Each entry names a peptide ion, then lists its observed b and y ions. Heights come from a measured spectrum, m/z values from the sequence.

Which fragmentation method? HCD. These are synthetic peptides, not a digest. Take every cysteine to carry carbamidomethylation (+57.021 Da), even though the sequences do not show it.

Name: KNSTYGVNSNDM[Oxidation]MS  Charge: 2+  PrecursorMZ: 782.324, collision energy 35
106.050	10	y1
237.090	50	y2
243.145	38	b2
330.177	23	b3
384.126	27	y3
431.225	28	b4
476.230	10	b9^2+
499.153	8	y4
590.765	32	b11^2+
594.288	45	b5
651.310	36	b6
664.283	6	b12^2+
700.228	9	y6
750.378	100	b7
814.271	10	y7
864.421	40	b8
951.453	17	b9
1065.496	9	b10
1180.523	37	b11
1327.558	8	b12

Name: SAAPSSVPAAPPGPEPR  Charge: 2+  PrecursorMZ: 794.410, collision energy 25
159.076	2	b2
230.114	3	b3
272.172	3	y2
327.166	3	b4
414.198	2	b5
494.764	3	y10^2+
501.230	3	b6
600.299	21	b7
652.341	1	y6
679.857	30	y14^2+
715.375	5	y15^2+
749.394	29	y7
820.431	3	y8
839.426	7	b10
891.468	1	y9
988.521	100	y10
1087.589	4	y11
1174.621	2	y12
1261.654	1	y13
1358.706	3	y14

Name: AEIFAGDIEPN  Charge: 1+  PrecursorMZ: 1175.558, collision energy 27
133.061	15	y1
230.114	100	y2
314.171	42	b3
461.239	29	b4
532.277	37	b5
704.325	87	b7
817.409	32	b8
946.452	41	b9

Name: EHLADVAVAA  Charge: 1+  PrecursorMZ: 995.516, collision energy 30
267.109	51	b2
380.193	64	b3
451.230	28	b4
566.257	59	b5
665.325	59	b6
736.362	100	b7
835.431	50	b8

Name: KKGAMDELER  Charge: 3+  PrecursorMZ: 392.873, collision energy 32
129.102	16	b2^2+
175.119	65	y1
209.126	5	y3^2+
257.197	5	b2
304.162	85	y2
314.219	1	b3
316.165	5	b6^2+
385.256	8	b4
417.246	100	y3
516.296	7	b5
524.758	2	y9^2+
546.288	56	y4
631.323	9	b6
661.315	56	y5
760.366	6	b7
792.356	2	y6
920.414	2	y8

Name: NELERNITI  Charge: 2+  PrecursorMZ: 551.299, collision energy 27
132.102	22	y1
233.150	48	y2
244.093	38	b2
357.177	16	b3
378.685	8	b6^2+
435.227	6	b7^2+
485.751	11	b8^2+
642.321	4	b5
745.420	36	y6
756.363	27	b6
858.504	100	y7
869.448	48	b7
970.495	19	b8
987.547	5	y8

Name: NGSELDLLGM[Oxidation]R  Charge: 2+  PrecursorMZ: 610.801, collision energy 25
172.072	37	b2
175.119	4	y1
259.104	19	b3
322.154	4	y2
379.176	83	y3
388.146	24	b4
492.260	58	y4
501.230	4	b5
525.268	10	y9^2+
553.779	4	y10^2+
605.344	44	y5
616.257	10	b6
720.371	100	y6
729.341	5	b7
833.455	86	y7
842.425	5	b8
962.498	59	y8
1049.530	22	y9
1106.551	5	y10

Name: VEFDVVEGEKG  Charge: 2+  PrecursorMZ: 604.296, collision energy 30
204.134	10	y2
229.118	86	b2
333.177	1	y3
359.193	1	y7^2+
376.187	3	b3
390.198	20	y4
490.240	5	y9^2+
491.214	13	b4
519.241	26	y5
590.282	7	b5
618.309	34	y6
717.378	23	y7
832.405	31	y8
979.473	100	y9
1108.516	20	y10

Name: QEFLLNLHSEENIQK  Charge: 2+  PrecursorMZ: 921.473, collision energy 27
147.113	20	y1
258.108	30	b2
275.171	40	y2
388.255	10	y3
405.177	40	b3
502.298	30	y4
518.261	30	b4
606.306	10	b10^2+
631.341	30	y5
662.846	10	y11^2+
719.388	20	y12^2+
727.849	20	b12^2+
745.388	20	b6
760.384	10	y6
784.391	10	b13^2+
792.923	60	y13^2+
847.416	70	y7
848.420	30	b14^2+
857.444	10	y14^2+
984.474	100	y8
995.531	20	b8
1097.559	40	y9
1211.601	80	y10
1324.686	50	y11
1567.775	10	b13

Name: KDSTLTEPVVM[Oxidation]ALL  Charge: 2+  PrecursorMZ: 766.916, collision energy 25
132.102	1	y1
245.186	15	y2
316.223	5	y3
432.209	2	b4
463.258	9	y4
486.256	2	b9^2+
535.790	10	b10^2+
545.293	7	b5
562.327	5	y5
609.308	66	b11^2+
644.826	100	b12^2+
646.341	11	b6
701.368	19	b13^2+
758.448	24	y7
775.383	33	b7
872.436	1	b8
887.491	3	y8
971.504	15	b9
988.538	2	y9
1070.573	19	b10
1217.608	7	b11
1288.645	15	b12

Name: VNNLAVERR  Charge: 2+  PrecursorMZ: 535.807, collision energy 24
175.119	29	y1
214.119	10	b2
328.162	18	b3
331.220	100	y2
429.251	17	y7^2+
441.246	12	b4
460.263	5	y3
486.273	11	y8^2+
512.283	12	b5
559.331	5	y4
630.368	17	y5
740.394	26	b7
857.495	4	y7
896.495	21	b8

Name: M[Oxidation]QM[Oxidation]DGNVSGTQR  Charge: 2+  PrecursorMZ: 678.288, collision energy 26
175.119	13	y1
276.101	44	b2
303.178	14	y2
404.225	9	y3
423.137	21	b3
461.247	43	y4
538.164	15	b4
540.741	3	y10^2+
548.279	100	y5
595.185	4	b5
647.347	29	y6
709.228	10	b6
761.390	13	y7
808.296	23	b7
818.411	36	y8
895.328	5	b8
933.438	49	y9
1053.398	3	b10
1080.474	66	y10

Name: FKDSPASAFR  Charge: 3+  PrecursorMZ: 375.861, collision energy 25
175.119	8	y1
197.116	1	y3^2+
239.618	1	b4^2+
240.632	4	y4^2+
276.171	3	b2
288.145	18	b5^2+
322.187	26	y2
323.663	4	b6^2+
324.677	3	y6^2+
367.179	2	b7^2+
391.198	1	b3
393.224	26	y3
478.230	23	b4
480.257	100	y4
489.754	2	y9^2+
551.294	16	y5
575.282	3	b5
646.320	5	b6